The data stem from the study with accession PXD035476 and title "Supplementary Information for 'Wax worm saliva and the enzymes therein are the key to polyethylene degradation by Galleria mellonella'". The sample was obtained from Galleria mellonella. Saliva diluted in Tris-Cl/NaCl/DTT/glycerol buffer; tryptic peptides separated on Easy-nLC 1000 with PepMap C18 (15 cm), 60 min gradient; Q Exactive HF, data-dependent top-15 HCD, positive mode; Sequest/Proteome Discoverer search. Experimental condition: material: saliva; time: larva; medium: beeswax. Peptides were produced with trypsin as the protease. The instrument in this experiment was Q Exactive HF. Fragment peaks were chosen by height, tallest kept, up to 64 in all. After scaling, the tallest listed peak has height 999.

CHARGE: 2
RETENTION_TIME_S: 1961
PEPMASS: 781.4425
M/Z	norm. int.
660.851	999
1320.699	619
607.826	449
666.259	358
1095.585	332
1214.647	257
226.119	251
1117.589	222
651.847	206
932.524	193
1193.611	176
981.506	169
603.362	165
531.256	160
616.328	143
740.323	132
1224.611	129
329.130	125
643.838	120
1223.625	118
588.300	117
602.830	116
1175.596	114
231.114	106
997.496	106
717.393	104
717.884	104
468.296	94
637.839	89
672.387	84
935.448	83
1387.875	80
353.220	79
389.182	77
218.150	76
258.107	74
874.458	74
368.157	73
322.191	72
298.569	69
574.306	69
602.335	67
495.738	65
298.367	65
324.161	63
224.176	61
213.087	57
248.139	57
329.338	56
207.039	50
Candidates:
1) KLPQYTLDLHAIK with a sodium ion in place of a proton (+21.982 Da); the site is not settled, 90%
Precursor neutral mass: 1560.870 Da
Identified fragments:
- y4+, 468.296
- y8+, 932.524
- y9+, 1095.585
- y11+, 1320.699
- y11++, 660.851
- y12++, 717.393
- b8+, 981.506
- b10++, 616.328
- b11++, 651.847
- b2-H2O+, 224.176
- int. LHA, 322.191
- int. PQY, 389.182
- int. PQYTLD(+21.98), 740.323